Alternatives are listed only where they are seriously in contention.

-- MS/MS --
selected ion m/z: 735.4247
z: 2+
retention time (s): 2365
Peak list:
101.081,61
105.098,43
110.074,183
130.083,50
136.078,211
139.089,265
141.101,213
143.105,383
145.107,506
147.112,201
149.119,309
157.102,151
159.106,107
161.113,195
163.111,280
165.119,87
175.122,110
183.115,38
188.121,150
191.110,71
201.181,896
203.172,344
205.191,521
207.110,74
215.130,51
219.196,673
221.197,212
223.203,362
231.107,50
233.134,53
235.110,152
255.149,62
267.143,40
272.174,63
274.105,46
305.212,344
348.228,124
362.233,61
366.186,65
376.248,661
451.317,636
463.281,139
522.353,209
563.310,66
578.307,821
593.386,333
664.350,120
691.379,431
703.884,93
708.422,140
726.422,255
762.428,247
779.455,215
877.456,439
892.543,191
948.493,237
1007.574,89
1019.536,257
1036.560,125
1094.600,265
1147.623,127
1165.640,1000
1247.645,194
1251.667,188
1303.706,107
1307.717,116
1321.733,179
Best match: [iTRAQ8plex]-ASDIAN[Deamidated]AAK[iTRAQ8plex]
Probability correct: 0.99
Formula: C49[13C]14H108N16[15N]2O21; Matched intensity: 38%; Bond coverage: 8 of 8; Precursor neutral mass: 1468.835 Da; Order taken from the database: none
Ion assignments: cleaved tag (305.212) | b(1)+ (376.248) | y(1)+ (451.317) | b(2)+ (463.281) | y(2)+ (522.353) | b(3)+ (578.307) | y(3)+ (593.386) | b(4)+ (691.379) | y(4)+ (708.422) | precursor-H2O++ (726.422) | b(5)+ (762.428) | y(5)+ (779.455) | b(6)+ (877.456) | y(6)+ (892.543) | b(7)+ (948.493) | y(7)+ (1007.574) | b(8)+ (1019.536) | y(8)+ (1094.600)

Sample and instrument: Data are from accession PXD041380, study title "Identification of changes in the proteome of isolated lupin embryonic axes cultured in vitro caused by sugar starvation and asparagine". The study's record names Lupinus albus and Lupinus mutabilis. Proteolysis was carried out with trypsin. Recorded on Q Exactive.